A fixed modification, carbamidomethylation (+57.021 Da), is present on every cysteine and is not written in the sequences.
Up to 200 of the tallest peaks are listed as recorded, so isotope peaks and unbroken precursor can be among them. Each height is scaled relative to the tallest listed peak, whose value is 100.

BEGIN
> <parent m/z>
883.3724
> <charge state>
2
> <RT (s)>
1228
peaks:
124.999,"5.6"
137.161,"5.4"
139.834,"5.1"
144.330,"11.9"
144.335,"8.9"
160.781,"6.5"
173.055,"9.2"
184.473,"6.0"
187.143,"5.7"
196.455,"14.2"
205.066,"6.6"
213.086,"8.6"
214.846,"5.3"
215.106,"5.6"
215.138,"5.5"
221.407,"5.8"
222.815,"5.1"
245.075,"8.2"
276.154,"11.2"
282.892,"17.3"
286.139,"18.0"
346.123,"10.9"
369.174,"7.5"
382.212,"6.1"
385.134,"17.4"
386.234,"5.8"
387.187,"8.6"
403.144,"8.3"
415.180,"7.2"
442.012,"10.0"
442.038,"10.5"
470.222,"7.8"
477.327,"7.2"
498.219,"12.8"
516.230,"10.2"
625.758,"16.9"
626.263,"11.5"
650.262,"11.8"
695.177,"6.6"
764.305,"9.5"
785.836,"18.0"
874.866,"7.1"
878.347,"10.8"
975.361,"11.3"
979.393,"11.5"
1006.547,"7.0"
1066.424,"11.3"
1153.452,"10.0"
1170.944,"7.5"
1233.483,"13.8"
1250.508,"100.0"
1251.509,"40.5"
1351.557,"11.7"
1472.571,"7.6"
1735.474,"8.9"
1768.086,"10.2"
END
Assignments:
* 173.06 = GD internal
* 245.08 = DE internal
* 276.15 = y2
* 286.14 = b3
* 346.12 = DET internal
* 387.19 = a4
* 403.14 = GDET internal
* 415.18 = b4
* 498.22 = b5-H2O
* 516.23 = b5
* 625.76 = y12++
* 626.26 = y12++ isotope
* 650.26 = y6
* 764.31 = y7
* 878.35 = y8
* 979.39 = y9
* 1066.42 = y10
* 1153.45 = y11
* 1233.48 = y12-NH3
* 1250.51 = y12
* 1251.51 = y12 isotope
* 1351.56 = y13
* 1472.57 = b15-H2O
Best hit: LGDETPSSTNNGSDDEK, very strong, 99%
Modifications: none
Elemental formula: C68H108N20O35
Monoisotopic mass: 1764.7286 Da
Precursor mass error: +0.9 ppm
Bonds covered: 10 of 16
Protein match: Rab GTPase-activating protein 1 (RABGAP1, A0A671XC48)
Location: 31-47
Order taken from the database: L1-D3, G12-D15, E16-K17

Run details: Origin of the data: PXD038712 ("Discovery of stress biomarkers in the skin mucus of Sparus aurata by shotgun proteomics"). The sample was taken from Sparus aurata. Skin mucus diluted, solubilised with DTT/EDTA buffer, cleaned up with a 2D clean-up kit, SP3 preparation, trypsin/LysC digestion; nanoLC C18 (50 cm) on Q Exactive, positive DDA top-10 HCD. Protein digestion was performed with trypsin. The mass spectrometer was Q Exactive.